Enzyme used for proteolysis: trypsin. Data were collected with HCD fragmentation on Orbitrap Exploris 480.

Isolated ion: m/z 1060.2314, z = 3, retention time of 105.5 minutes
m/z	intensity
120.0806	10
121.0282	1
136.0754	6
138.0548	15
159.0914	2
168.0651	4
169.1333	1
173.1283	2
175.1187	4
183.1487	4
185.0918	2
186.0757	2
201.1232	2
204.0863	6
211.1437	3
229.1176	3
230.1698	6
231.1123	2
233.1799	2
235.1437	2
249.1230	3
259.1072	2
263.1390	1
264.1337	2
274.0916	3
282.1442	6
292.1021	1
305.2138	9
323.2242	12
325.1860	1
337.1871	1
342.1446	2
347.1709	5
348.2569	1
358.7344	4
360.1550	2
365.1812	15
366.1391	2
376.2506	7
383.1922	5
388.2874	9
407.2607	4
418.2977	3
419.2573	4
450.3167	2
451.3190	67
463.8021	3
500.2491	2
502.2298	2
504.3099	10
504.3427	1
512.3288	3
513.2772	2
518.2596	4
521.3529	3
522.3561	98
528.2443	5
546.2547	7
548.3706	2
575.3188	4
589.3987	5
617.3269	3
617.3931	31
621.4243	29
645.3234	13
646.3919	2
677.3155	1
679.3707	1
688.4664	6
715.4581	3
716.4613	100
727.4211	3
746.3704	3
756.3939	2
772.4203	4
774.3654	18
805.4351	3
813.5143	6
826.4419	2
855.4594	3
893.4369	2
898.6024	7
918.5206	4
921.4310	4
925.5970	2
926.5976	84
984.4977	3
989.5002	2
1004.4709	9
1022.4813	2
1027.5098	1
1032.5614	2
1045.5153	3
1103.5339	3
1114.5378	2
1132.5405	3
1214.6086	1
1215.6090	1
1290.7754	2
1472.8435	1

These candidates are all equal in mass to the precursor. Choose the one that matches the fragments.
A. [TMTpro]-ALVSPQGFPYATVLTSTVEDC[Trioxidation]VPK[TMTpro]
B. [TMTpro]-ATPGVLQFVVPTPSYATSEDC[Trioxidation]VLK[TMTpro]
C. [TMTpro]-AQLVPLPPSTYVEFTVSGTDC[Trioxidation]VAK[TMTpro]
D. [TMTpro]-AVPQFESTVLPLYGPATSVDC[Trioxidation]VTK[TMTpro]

[TMTpro]-AQLVPLPPSTYVEFTVSGTDC[Trioxidation]VAK[TMTpro], listed as C. Matched b and y fragment ions: 4 for A, 2 for B, 12 for C and 2 for D.

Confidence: fairly confident, 90%
Matched peaks: 120.0806: imm. F | 136.0754: imm. Y | 173.1283: internal TV-CO | 183.1487: internal PL-CO | 185.0918: internal PS | 201.1232: internal TV | 211.1437: internal PL | 229.1176: internal VE | 231.1123: internal FT-H2O | 235.1437: internal YV-CO | 249.1230: internal FT | 263.1390: internal YV | 264.1337: internal PPS-H2O | 282.1442: internal PPS | 305.2138: whole tag | 348.2569: a1 | 376.2506: b1 | 383.1922: internal PPST | 451.3190: y1 | 504.3099: b2 | 504.3427: y2-H2O | 522.3561: y2 | 546.2547: internal PPSTY | 589.3987: a3 | 617.3931: b3 | 621.4243: y3 | 645.3234: internal PPSTYV | 677.3155: internal PSTYVE | 688.4664: a4 | 716.4613: b4 | 772.4203: y4 | 813.5143: b5 | 898.6024: a6 | 926.5976: b6 | 1027.5098: y7-H2O | 1045.5153: y7 | 1114.5378: y8-H2O | 1132.5405: y8 | 1290.7754: b10-H2O